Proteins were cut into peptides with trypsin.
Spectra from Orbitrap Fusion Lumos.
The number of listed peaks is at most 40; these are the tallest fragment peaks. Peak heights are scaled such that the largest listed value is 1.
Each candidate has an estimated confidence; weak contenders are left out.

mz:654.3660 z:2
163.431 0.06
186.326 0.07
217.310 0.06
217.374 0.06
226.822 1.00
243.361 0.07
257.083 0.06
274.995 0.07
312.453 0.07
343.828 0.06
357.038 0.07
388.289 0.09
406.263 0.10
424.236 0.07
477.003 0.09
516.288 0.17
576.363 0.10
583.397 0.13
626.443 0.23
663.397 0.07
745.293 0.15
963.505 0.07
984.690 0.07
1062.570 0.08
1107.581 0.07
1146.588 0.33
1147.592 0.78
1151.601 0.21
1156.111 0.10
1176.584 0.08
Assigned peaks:
ion	m/z
y5	516.288
b1	406.263
b3	576.363
b4	663.397
b7	963.505
b8	1062.570
Sequences that fit:
#1 [TMTpro]-TVASEGNVAR (90%)
Mods: a TMTpro tag on the N-terminus; Elemental formula: C48[13C]7H95N15[15N]2O19; Theoretical neutral mass: 1306.7166 Da; Precursor mass error: +0.7 ppm; Bonds covered: 6 of 9; Observed mass: 1306.717 Da; Residues the ladder does not order: V2-A3, G6-N7, A9-R10